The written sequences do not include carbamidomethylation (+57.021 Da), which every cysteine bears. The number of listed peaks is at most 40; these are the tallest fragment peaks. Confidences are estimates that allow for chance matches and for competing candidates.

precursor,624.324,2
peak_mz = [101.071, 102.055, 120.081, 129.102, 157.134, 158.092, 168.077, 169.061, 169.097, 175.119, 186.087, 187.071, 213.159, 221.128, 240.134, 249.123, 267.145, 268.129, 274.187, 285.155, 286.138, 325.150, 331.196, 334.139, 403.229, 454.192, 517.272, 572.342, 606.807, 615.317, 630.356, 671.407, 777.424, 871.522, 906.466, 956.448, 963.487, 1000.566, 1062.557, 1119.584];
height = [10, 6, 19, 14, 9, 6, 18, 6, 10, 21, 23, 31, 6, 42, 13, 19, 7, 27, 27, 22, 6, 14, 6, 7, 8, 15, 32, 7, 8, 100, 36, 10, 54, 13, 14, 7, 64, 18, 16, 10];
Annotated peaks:
175.119	y1 +R
274.187	y2 +V
403.229	y3 +E
517.272	y4 +N
630.356	y5 +L
777.424	y6 +F
906.466	y7 +E
963.487	y8 +G
1062.557	y9 +V
1119.584	y10 +G
186.087	b2 +QG
285.155	b3 +V
168.077	b2-H2O
169.061	b2-NH3
267.145	b3-H2O
268.129	b3-NH3
325.150	b4-NH3
454.192	b5-NH3
956.448	b9-H2O
101.071	a1
158.092	a2
615.317	parent-H2O++
187.071	internal GE
286.138	internal VGE
334.139	internal GEF
102.055	E immonium
120.081	F immonium
Possible peptides:
- QGVGEFLNEVR | very high, 99%
Molecular formula: C54H86N16O18
Calculated mass: 1246.6306 Da
Matched intensity: 78%
Cleavages seen: 10 of 10
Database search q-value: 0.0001
Taxon: Marchantia polymorpha
Observed mass: 1246.633 Da
Another precursor seems to contribute: TFESLVLQSPK (2+), giving b2 249.123, y3 331.196, y5 572.342, y6 671.407, y8 871.522, y9 1000.566

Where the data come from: The sample material stems from Marchantia polymorpha. Experimental condition: run type: fraction series; material: thallus with rhizoids; pooled conditions: Tak-1, Tak-2, Mpfer-1, Mpmri-1; extract: strong cation exchange fractionation; fraction: SCX fraction 7. The protease used was trypsin. Note that the data were acquired on Q Exactive Plus with HCD fragmentation.